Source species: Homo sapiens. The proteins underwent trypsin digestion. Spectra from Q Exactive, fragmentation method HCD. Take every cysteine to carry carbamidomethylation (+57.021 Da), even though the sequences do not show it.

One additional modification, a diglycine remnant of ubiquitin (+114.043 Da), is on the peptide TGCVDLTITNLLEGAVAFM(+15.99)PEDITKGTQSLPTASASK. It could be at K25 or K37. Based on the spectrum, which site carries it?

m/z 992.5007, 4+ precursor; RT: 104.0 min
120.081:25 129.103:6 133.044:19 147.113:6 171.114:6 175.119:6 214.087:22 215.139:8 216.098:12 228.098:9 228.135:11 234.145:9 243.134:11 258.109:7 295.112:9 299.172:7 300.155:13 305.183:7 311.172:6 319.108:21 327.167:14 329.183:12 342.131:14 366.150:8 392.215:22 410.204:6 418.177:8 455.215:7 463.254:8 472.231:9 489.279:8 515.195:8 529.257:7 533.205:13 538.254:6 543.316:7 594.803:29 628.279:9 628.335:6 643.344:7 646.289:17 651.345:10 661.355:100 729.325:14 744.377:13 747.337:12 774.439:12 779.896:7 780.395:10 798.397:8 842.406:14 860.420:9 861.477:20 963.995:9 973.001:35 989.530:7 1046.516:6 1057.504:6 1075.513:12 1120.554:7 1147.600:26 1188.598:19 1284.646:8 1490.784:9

The modification must be on K25, not on K37, to fit y4 at 392.215, y7 at 661.355 and y12 at 1147.600. site: K25 | peptide: TGCVDLTITNLLEGAVAFM(+15.99)PEDITK(+114.04)GTQSLPTASASK.

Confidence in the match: firm, 99%
Identified fragments: 661.355: y7; 973.001: y18++; 1147.600: y12; 120.081: immonium F; 392.215: y4; 319.108: b3; 861.477: y9; 1188.598: b11; 133.044: immonium C(cam); 646.289: b6; 842.406: b8-H2O; 342.131: PED internal; 729.325: b7-H2O; 300.155: LEG internal; 533.205: b5; 329.183: ITN internal; 774.439: y8; 1075.513: b10; 216.098: TN internal; 747.337: b7; 228.135: NL internal; 243.134: LE internal; 234.145: y2; 295.112: FM(+15.99) internal; 860.420: b8; 963.995: y18-H2O++; 1490.784: y14; 628.279: b6-H2O; 418.177: b4; 463.254: y5; 366.150: AFM(+15.99) internal; 515.195: b5-H2O; 798.397: PEDITK(+114.04) internal; 215.139: LT internal; 1284.646: b12-NH3; 305.183: y3; 643.344: y7-H2O; 989.530: y10; 455.215: PEDI internal; 299.172: GAVA internal; 258.109: EGA internal; 171.114: AV internal; 129.103: y1-H2O; 147.113: y1; 1057.504: b10-H2O; 1046.516: y19++; 311.172: ITN-H2O internal